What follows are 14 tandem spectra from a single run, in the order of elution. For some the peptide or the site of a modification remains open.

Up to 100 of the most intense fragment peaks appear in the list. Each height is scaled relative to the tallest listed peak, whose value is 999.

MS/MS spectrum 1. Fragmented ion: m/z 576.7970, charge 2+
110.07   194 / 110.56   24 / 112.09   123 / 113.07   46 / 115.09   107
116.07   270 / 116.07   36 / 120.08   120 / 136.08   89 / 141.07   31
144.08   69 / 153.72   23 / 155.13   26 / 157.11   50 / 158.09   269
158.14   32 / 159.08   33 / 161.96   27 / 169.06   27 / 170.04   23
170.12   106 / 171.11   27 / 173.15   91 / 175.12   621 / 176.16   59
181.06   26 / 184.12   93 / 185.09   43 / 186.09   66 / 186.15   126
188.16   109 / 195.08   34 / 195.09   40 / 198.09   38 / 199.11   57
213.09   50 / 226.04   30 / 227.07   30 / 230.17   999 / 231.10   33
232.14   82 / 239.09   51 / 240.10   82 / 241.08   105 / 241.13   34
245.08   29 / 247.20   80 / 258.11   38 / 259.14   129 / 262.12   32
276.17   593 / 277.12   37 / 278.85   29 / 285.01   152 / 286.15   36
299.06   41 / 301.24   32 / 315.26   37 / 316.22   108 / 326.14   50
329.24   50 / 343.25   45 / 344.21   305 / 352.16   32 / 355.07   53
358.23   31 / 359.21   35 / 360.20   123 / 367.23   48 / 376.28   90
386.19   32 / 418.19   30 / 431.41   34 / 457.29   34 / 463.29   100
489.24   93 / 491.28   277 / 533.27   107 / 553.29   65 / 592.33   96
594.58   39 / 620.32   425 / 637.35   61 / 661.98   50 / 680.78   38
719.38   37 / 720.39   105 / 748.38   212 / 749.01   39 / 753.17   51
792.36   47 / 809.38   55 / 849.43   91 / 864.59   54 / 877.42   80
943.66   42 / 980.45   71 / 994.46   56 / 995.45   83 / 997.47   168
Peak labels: 175.12 = y1 +R, 276.17 = y2 +T, 533.27 = y4 +QE, 809.38 = y6 +FE, 344.21 = b1 +[TMT6plex]-N, 491.28 = b2 +F, 620.32 = b3 +E, 748.38 = b4 +Q, 877.42 = b5 +E, 157.11 = y1-H2O, 158.09 = y1-NH3, 259.14 = y2-NH3, 316.22 = a1, 463.29 = a2, 592.33 = a3, 720.39 = a4, 849.43 = a5, 112.09 = Imm-R-NH3, 120.08 = Imm-F, 230.17 = tag ion
Peptide call: [TMT6plex]-NFEQETR 75% / none of these 25%

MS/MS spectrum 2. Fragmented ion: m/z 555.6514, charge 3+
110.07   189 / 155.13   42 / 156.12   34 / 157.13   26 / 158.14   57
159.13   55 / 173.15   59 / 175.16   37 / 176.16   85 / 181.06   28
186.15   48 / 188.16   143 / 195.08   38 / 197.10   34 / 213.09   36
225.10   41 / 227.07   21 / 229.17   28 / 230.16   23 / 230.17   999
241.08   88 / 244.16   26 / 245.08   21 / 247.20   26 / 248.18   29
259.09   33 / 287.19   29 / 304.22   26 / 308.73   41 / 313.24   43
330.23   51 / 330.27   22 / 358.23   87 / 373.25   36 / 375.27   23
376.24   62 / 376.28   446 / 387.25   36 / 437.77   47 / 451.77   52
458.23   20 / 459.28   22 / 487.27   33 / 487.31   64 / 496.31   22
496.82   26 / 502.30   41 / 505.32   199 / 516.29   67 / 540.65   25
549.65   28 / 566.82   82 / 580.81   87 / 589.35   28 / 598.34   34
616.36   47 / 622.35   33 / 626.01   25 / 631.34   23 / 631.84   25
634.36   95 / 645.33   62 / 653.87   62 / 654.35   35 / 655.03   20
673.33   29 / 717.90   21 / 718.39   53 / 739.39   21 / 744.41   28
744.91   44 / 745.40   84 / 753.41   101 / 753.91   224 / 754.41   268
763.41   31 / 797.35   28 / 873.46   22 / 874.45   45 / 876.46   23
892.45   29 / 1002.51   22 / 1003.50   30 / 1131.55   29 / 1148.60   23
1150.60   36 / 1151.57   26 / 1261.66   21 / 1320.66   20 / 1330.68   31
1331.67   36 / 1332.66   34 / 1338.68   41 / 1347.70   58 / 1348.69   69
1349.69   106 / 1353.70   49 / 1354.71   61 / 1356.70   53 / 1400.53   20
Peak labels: 376.28 = y1 +K[TMT6plex], 505.32 = y2 +E, 634.36 = y3 +E, 763.41 = y4 +E, 892.45 = y5 +E, 287.19 = b1 +[TMT6plex]-G, 387.25 = b3^2+ +K[TMT6plex]E, 451.77 = b4^2+ +E, 516.29 = b5^2+ +E, 580.81 = b6^2+ +E, 645.33 = b7^2+ +E, 487.31 = y2-H2O, 244.16 = y2-H2O^2+, 616.36 = y3-H2O, 745.40 = y4-H2O, 549.65 = prec-H2O^3+, 230.17 = tag ion
Peptide call: [TMT6plex]-GK[TMT6plex]EEEEEK[TMT6plex] 85% / none of these 15%
Mods: a TMT 6/10/11-plex tag on the N-terminus, a TMT 6/10/11-plex tag on K2 and a TMT 6/10/11-plex tag on K8; Monoisotopic mass: 1663.9237 Da

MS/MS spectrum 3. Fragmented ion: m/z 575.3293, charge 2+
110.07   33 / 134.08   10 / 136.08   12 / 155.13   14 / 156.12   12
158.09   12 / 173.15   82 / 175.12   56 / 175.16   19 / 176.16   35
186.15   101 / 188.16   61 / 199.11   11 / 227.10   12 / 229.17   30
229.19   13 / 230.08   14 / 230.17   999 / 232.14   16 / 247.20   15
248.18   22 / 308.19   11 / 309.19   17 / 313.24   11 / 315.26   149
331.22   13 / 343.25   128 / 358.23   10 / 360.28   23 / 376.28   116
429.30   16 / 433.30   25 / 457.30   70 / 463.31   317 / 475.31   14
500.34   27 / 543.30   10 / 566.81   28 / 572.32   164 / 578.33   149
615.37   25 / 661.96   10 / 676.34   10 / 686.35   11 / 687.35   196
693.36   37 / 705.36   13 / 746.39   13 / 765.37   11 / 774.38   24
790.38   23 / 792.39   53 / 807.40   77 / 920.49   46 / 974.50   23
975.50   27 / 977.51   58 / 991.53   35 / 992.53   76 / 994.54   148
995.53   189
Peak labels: no assignments
Peptide call: unknown

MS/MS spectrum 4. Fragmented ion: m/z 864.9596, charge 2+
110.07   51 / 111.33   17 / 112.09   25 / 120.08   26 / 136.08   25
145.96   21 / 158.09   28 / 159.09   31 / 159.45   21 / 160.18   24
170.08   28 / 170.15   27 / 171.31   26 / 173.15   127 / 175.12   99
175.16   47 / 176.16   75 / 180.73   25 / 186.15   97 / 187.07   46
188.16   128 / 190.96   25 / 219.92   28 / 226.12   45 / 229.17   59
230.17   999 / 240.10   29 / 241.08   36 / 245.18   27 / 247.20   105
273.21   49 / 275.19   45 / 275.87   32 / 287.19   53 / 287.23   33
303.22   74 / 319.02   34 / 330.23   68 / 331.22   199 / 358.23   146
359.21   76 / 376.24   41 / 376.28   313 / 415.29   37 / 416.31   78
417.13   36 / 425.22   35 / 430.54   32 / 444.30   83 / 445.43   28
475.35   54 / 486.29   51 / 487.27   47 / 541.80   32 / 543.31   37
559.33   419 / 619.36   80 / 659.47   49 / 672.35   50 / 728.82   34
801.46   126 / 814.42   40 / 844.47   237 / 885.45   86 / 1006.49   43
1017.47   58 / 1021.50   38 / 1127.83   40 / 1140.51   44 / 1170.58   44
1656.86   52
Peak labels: 376.28 = y1 +K[TMT6plex], 619.36 = y3 +NE, 844.47 = y5 +PQ, 1170.58 = y8 +PND, 331.22 = b1 +[TMT6plex]-T, 444.30 = b2 +L, 559.33 = b3 +D, 885.45 = b6 +PND, 303.22 = a1, 416.31 = a2, 230.17 = tag ion
Peptide call: [TMT6plex]-TLDPNDPQNEK[TMT6plex] 50% / none of these 50%

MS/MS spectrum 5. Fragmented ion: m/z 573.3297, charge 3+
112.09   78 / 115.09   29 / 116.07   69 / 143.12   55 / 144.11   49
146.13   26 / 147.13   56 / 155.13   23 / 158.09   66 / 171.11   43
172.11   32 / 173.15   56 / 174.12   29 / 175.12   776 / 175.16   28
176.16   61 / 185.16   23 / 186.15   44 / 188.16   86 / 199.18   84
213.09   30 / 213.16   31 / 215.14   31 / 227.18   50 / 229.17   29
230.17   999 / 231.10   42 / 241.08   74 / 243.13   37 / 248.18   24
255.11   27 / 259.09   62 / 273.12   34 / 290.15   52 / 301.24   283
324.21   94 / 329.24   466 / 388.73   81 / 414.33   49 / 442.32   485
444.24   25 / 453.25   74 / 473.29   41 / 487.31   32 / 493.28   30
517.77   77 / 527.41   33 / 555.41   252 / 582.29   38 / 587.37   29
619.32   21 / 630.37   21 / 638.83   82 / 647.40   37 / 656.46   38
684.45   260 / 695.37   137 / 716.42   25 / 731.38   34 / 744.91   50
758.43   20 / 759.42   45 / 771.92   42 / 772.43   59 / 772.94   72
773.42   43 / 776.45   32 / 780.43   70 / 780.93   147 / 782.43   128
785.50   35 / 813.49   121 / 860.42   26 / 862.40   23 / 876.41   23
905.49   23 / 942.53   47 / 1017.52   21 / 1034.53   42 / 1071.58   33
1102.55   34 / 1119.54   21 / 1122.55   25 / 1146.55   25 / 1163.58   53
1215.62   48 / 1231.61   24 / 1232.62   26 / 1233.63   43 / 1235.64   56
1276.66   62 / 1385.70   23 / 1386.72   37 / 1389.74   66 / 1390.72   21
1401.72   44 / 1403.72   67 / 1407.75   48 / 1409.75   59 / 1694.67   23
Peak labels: no assignments
Peptide call: unknown

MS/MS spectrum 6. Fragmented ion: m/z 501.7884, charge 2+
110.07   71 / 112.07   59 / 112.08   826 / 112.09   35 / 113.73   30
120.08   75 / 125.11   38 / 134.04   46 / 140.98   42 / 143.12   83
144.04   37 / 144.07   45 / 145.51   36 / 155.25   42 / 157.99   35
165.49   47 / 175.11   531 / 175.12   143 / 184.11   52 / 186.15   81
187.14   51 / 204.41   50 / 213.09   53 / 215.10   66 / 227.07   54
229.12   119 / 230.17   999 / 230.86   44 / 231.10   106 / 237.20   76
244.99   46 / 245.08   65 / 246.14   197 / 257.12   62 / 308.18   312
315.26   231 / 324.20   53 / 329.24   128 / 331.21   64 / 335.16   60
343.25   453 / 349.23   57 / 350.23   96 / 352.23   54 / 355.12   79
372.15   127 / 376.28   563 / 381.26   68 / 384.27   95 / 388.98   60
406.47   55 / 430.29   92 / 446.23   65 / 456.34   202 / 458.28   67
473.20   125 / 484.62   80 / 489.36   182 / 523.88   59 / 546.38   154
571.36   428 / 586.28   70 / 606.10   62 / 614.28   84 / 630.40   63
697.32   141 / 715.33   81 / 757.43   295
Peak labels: no assignments
Peptide call: not identified

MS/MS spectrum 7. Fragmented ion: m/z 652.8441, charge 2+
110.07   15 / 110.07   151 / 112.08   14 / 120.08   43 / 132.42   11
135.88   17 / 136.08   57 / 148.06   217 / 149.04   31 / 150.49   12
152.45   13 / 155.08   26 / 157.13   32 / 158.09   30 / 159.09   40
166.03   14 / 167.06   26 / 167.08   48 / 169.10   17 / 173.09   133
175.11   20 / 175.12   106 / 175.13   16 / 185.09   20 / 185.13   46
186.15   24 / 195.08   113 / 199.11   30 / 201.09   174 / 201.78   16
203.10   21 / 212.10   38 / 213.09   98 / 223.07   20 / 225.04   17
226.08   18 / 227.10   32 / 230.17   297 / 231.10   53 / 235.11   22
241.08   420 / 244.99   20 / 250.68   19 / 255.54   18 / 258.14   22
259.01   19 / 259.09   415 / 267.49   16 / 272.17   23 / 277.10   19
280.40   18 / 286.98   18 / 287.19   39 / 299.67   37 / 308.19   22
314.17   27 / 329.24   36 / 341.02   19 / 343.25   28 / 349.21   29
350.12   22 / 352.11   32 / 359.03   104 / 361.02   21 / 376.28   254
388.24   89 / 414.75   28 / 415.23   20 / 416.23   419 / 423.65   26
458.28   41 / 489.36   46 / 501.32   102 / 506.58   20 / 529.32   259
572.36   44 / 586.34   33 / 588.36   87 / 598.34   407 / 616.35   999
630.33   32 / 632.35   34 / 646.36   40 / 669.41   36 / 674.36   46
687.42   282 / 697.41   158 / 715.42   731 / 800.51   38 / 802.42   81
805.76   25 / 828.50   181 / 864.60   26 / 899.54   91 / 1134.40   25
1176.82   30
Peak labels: 148.06 = y1 +E, 277.10 = y2 +E, 287.19 = b1 +[TMT6plex]-G, 416.23 = b2 +E, 529.32 = b3 +I, 616.35 = b4 +S, 715.42 = b5 +V, 828.50 = b6 +I, 899.54 = b7 +A, 259.09 = y2-H2O, 598.34 = b4-H2O, 697.41 = b5-H2O, 388.24 = a2, 501.32 = a3, 588.36 = a4, 687.42 = a5, 800.51 = a6, 157.13 = int IA-CO, 173.09 = int AE-CO, 185.13 = int IA, 201.09 = int AE, 314.17 = int IAE, 230.17 = tag ion
Peptide call: [TMT6plex]-GEISVIAEEE 99%
Mods: a TMT 6/10/11-plex tag on the N-terminus; Monoisotopic mass: 1303.6710 Da

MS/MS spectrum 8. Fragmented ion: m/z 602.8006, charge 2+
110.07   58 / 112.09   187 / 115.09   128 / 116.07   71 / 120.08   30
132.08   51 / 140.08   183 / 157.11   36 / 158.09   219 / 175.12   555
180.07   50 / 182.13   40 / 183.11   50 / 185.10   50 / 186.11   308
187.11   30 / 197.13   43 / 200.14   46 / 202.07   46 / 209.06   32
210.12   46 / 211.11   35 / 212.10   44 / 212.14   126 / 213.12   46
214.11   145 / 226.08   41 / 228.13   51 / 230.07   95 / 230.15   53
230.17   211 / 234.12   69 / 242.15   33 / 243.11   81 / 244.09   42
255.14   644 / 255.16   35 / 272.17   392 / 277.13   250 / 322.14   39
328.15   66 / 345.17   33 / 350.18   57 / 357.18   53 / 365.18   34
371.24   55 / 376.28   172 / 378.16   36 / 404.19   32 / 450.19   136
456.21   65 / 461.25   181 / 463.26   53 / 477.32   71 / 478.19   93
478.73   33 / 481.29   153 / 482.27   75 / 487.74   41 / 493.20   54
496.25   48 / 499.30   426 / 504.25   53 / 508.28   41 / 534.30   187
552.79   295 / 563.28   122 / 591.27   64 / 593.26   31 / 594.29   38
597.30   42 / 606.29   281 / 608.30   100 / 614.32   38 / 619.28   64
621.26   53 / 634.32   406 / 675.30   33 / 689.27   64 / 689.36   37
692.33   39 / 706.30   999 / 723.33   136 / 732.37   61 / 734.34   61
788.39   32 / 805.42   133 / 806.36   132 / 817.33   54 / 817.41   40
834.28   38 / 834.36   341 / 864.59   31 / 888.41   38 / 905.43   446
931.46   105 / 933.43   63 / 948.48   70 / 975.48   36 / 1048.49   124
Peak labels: no assignments
Peptide call: unidentified

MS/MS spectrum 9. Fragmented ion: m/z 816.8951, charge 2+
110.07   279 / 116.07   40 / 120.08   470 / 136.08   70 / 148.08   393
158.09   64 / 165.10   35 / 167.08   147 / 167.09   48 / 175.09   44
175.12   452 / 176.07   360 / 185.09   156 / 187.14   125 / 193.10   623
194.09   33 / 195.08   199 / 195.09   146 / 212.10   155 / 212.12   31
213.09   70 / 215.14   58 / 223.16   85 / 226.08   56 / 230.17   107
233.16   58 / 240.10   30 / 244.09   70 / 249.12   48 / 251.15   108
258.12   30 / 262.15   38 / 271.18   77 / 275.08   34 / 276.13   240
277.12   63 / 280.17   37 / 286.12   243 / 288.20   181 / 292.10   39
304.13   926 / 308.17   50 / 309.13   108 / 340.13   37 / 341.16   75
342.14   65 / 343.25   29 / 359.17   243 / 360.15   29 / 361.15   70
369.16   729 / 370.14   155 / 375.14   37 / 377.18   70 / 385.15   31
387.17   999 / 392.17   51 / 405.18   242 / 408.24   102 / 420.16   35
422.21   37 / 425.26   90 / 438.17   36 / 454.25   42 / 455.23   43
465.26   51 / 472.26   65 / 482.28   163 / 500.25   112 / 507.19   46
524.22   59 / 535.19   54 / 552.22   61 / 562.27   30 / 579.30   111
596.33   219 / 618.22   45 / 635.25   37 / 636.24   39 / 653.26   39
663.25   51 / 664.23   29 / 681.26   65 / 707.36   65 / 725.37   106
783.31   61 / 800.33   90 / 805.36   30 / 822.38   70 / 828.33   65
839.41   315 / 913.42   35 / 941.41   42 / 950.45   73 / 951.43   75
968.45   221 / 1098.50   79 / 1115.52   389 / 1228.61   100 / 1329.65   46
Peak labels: no assignments
Peptide call: none found

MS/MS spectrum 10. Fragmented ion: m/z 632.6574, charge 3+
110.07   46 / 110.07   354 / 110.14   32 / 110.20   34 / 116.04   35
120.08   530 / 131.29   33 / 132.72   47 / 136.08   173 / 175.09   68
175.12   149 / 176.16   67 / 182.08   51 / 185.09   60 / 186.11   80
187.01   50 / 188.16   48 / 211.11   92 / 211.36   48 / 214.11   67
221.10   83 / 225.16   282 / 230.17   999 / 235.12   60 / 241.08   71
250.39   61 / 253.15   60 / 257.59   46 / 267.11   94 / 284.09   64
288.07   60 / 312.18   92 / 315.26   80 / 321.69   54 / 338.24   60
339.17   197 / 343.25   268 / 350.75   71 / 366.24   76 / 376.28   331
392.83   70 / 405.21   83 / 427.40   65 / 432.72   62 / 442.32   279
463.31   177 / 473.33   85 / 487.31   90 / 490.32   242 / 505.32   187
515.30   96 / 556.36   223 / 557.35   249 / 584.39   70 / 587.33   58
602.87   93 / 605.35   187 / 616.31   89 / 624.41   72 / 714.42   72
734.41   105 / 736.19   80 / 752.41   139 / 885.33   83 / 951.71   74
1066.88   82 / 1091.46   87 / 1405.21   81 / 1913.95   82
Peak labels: no assignments
Peptide call: unassigned

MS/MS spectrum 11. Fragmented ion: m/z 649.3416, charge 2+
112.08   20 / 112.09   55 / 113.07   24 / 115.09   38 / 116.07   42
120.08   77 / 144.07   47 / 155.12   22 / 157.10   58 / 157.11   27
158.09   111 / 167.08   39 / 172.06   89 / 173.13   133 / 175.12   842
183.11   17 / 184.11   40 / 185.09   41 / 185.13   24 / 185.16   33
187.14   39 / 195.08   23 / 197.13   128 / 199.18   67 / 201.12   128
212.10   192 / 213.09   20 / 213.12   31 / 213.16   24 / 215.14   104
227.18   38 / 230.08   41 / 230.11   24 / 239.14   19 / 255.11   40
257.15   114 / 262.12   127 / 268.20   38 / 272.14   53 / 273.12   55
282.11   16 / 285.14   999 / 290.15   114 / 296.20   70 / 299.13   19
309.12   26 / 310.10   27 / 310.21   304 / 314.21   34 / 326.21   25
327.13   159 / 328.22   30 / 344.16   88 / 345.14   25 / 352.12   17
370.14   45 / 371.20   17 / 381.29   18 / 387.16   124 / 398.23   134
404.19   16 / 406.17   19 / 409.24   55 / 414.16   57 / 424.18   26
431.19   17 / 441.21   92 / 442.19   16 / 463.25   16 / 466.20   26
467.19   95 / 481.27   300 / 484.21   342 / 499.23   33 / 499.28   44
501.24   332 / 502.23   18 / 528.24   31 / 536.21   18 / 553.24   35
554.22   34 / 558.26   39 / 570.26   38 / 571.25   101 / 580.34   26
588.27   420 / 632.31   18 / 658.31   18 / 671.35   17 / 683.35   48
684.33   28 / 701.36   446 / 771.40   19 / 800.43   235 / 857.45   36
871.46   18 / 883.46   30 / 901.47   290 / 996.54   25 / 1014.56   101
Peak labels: no assignments
Peptide call: not identified

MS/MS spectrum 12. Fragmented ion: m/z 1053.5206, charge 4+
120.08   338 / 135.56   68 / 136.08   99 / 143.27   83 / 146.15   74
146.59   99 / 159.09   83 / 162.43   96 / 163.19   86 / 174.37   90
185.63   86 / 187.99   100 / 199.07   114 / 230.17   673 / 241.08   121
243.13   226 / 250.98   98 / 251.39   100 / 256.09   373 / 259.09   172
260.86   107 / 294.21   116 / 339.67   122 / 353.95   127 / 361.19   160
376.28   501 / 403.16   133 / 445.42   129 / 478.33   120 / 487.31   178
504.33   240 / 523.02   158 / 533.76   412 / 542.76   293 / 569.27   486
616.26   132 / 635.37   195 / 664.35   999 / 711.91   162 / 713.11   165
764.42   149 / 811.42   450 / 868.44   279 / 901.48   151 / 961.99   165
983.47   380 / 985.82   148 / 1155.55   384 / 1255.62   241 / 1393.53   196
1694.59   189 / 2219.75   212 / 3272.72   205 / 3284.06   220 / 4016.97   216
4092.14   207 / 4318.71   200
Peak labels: no assignments
Peptide call: not identified

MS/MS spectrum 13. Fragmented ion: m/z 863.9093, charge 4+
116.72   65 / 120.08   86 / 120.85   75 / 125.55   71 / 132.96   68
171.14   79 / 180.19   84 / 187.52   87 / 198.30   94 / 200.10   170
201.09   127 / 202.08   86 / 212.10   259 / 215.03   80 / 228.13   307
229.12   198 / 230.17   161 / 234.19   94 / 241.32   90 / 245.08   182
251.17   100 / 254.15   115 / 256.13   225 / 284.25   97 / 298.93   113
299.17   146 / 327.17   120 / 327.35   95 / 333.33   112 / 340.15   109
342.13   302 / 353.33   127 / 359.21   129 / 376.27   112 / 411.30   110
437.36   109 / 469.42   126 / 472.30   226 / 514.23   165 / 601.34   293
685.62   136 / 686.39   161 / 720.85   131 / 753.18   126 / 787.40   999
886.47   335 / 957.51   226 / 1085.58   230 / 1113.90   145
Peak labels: 514.23 = y4, 359.21 = b1 +[TMT6plex]-E, 472.30 = b2 +I, 601.34 = b3 +E, 787.40 = b5 +EG, 886.47 = b6 +V, 957.51 = b7 +A, 1085.58 = b8 +Q, 228.13 = int GVA, 299.17 = int VAQ, 230.17 = tag ion
Peptide call: [TMT6plex]-EIEEGVAQVVQMLDEAENSSSTYEASHRD 90%
Mods: a TMT 6/10/11-plex tag on the N-terminus; Monoisotopic mass: 3451.5888 Da

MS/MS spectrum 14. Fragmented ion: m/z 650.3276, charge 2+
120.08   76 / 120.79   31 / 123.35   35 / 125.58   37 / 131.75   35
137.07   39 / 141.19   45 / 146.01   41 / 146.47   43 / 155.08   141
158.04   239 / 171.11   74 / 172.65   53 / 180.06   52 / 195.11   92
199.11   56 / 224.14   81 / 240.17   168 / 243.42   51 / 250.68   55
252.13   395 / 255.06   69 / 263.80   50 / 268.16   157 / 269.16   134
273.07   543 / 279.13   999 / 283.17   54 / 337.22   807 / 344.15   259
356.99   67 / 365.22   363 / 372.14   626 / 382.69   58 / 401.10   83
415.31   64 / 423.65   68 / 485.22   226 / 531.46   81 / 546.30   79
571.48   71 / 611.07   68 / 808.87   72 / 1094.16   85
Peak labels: no assignments
Peptide call: unassigned

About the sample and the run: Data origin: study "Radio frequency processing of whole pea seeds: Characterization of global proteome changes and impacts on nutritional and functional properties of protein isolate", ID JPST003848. The sample was sourced from Lathyrus oleraceus subsp. oleraceus. Experimental condition: material: seed protein isolate. Digestion enzyme: trypsin. Fragmentation: HCD; instrument: Q Exactive.